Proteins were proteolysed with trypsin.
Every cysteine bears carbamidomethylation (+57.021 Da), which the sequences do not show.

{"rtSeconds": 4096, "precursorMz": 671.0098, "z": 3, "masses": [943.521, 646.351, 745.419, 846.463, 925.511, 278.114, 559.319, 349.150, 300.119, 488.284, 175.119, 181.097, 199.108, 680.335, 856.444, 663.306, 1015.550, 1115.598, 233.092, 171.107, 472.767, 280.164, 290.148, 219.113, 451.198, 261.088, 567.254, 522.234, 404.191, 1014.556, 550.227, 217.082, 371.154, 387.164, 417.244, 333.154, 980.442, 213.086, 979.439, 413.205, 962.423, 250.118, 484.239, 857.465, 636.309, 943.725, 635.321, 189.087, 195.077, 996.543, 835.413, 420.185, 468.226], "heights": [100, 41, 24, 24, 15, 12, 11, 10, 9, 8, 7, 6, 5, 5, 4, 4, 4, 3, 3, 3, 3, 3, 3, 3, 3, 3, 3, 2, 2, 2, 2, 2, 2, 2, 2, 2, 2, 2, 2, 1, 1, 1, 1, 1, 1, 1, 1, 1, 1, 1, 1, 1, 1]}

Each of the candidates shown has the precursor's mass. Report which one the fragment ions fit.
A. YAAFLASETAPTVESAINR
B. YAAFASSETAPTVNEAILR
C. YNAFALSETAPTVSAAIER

C - YNAFALSETAPTVSAAIER. Matched b and y ions per candidate: 1 for A, 1 for B and 15 for C.

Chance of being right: 0.99
Identified fragments: 943.521 is y9, 646.351 is y6, 745.419 is y7, 846.463 is y8, 925.511 is y9-H2O, 278.114 is b2, 559.319 is y5, 349.150 is b3, 488.284 is y4, 175.119 is y1, 181.097 is int. PT-H2O, 199.108 is int. PT, 680.335 is b6, 663.306 is b6-NH3, 1115.598 is y11, 280.164 is y5++, 290.148 is int. AFA, 219.113 is int. AF, 261.088 is b2-NH3, 567.254 is b5, 404.191 is int. NAFA, 1014.556 is y10, 550.227 is b5-NH3, 217.082 is int. SE, 417.244 is y3, 333.154 is int. NAF, 980.442 is b9-NH3, 979.439 is b9-H2O, 250.118 is a2, 189.087 is int. SE-CO, 996.543 is y10-H2O